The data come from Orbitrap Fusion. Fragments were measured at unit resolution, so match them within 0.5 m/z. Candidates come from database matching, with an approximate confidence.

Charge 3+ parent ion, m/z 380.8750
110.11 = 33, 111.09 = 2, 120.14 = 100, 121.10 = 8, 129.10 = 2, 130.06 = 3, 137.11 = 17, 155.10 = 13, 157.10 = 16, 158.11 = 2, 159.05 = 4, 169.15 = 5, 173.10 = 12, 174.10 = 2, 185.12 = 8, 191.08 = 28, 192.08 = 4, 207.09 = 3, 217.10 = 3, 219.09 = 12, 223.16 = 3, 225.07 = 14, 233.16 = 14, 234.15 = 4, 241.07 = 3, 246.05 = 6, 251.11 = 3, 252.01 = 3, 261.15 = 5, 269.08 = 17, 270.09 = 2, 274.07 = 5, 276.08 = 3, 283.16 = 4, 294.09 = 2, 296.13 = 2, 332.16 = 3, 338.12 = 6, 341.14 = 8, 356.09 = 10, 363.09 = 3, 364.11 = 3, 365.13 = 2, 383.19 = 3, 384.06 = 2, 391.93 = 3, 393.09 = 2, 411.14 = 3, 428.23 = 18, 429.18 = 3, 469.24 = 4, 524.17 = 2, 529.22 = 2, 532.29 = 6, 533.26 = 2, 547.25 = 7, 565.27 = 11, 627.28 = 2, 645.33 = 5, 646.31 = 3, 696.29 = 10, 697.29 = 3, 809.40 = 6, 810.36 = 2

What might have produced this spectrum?
LAFLMHSWK[Label:13C(6)15N(2)] (99%)

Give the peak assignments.
* 155.10 = y1
* 341.14 = y2
* 428.23 = y3
* 565.27 = y4
* 283.16 = y4++
* 696.29 = y5
* 809.40 = y6
* 185.12 = b2
* 332.16 = b3
* 223.16 = b4++
* 137.11 = y1-H2O
* 157.10 = a2
* 110.11 = imm. H
* 120.14 = imm. F
* 159.05 = imm. W
* 429.18 = y3 isotope
* 697.29 = y5 isotope
* 810.36 = y6 isotope

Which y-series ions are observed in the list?
y1, y2, y3, y4, y5 and y6.

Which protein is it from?
Cysteine--tRNA ligase, cytoplasmic (CARS1, P49589), residues 431 to 439.

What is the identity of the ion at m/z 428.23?
Ion y3 is the peak at m/z 428.23: the last 3 residues (SWK), charge 1+.

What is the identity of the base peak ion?
m/z: 120.14 | Ion: imm. F | Description: the immonium ion of phenylalanine